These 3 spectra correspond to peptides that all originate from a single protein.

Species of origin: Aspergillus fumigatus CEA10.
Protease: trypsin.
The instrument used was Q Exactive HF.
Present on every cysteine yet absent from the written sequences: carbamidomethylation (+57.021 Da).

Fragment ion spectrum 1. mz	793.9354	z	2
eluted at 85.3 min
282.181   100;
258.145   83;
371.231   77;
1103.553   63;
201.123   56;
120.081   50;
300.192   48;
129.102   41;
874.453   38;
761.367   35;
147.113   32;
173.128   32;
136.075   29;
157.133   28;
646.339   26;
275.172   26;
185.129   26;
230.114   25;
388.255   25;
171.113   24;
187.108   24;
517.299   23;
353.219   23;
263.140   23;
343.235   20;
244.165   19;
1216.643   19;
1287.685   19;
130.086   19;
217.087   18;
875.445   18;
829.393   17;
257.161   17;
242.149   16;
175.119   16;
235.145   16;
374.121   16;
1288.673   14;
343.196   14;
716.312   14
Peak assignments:
| m/z | ion |
|---|---|
| 129.102 | y1-H2O |
| 130.086 | y1-NH3 |
| 147.113 | y1 |
| 157.133 | AI-CO internal |
| 171.113 | VA internal |
| 173.128 | a2 |
| 185.129 | AI internal |
| 187.108 | SV internal |
| 201.123 | b2 |
| 230.114 | TQ internal |
| 242.149 | QL internal |
| 257.161 | y2-H2O |
| 258.145 | y2-NH3 |
| 275.172 | y2 |
| 282.181 | b3-H2O |
| 300.192 | b3 |
| 343.196 | ITQ internal |
| 343.235 | a4 |
| 353.219 | b4-H2O |
| 371.231 | b4 |
| 374.121 | DEE internal |
| 388.255 | y3 |
| 517.299 | y4 |
| 646.339 | y5 |
| 761.367 | y6 |
| 874.453 | y7 |
| 1103.553 | y9 |
| 1216.643 | y10 |
| 1287.685 | y11 |
Candidate peptides:
* LSVAITQLDEELQK | 0.99

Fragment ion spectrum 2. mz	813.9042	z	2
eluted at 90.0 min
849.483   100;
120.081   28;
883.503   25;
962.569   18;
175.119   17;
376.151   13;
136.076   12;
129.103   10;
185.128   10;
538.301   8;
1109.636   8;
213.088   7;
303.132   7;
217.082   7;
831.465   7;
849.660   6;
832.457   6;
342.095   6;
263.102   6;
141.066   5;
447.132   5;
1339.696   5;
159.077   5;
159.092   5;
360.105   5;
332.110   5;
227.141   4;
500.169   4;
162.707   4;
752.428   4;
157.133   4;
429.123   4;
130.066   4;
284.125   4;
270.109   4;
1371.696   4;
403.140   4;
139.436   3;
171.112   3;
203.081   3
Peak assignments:
| m/z | ion |
|---|---|
| 120.081 | immonium F |
| 136.076 | immonium Y |
| 141.066 | b2-H2O |
| 159.077 | b2 |
| 175.119 | y1 |
| 217.082 | SE internal |
| 263.102 | DF internal |
| 270.109 | b3-H2O |
| 332.110 | SED internal |
| 342.095 | EDD-H2O internal |
| 360.105 | EDD internal |
| 538.301 | y4 |
| 752.428 | y6 |
| 831.465 | y7-H2O |
| 832.457 | y7-NH3 |
| 849.483 | y7 |
| 962.569 | y8 |
| 1109.636 | y9 |
| 1339.696 | y11 |
Candidate peptides:
* ASEDDFLPTLSYLR | 0.99

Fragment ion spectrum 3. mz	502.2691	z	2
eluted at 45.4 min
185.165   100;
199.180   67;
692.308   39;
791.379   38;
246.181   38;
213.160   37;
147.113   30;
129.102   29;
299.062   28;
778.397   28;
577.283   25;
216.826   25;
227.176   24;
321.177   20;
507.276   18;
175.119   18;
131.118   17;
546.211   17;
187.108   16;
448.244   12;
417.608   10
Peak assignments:
| m/z | ion |
|---|---|
| 129.102 | y1-H2O |
| 147.113 | y1 |
| 185.165 | a2 |
| 213.160 | b2 |
| 246.181 | y2 |
| 448.244 | y4 |
| 577.283 | y5 |
| 692.308 | y6 |
| 791.379 | y7 |
Candidate peptides:
* VLVDESDVK | 0.99

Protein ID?
NAD-specific glutamate dehydrogenase (GDH1, A0A229WGT6).

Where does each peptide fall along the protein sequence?
ASEDDFLPTLSYLR (486-499), VLVDESDVK (828-836), LSVAITQLDEELQK (1001-1014).

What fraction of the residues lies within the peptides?
Residue count: 37 covered of 1093 total (3%).